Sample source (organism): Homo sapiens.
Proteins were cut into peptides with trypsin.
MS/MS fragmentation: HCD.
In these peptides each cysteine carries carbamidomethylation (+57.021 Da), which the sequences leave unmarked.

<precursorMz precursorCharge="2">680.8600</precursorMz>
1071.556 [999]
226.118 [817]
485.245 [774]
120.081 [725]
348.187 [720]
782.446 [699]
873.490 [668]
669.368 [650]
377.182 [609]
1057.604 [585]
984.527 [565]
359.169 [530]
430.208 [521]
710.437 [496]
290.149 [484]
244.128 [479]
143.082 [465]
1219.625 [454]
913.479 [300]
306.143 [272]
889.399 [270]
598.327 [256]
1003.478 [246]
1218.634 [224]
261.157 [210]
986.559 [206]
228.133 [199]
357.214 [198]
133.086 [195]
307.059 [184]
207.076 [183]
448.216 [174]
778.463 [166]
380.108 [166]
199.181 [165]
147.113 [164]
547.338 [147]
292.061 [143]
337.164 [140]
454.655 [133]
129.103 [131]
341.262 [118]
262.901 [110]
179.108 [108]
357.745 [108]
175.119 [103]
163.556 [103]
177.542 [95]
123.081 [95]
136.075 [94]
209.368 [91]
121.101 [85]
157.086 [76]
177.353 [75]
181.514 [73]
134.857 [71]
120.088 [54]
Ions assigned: 147.113 -> y(1), 261.157 -> y(2), 348.187 -> y(3), 485.245 -> y(4), 598.327 -> y(5), 669.368 -> y(6), 782.446 -> y(7), 913.479 -> y(8), 984.527 -> y(9), 1071.556 -> y(10), 1218.634 -> y(11), 143.082 -> b(1), 290.149 -> b(2), 377.182 -> b(3), 448.216 -> b(4), 129.103 -> y(1)-18, 244.128 -> y(2)-17, 359.169 -> b(3)-18, 430.208 -> b(4)-18, 306.143 -> internal FSA, 120.081 -> Imm-F
Ranking: {"(+43.01)-VFSAMLAIHSNK": "90%"}
Mods: carbamylation on the N-terminus | Elemental formula: C60H97N17O17S | Calculated mass: 1359.6969 Da | Source protein: U3 small nucleolar RNA-associated protein 6 homolog (UTP6, Q9NYH9) | Order taken from the database: none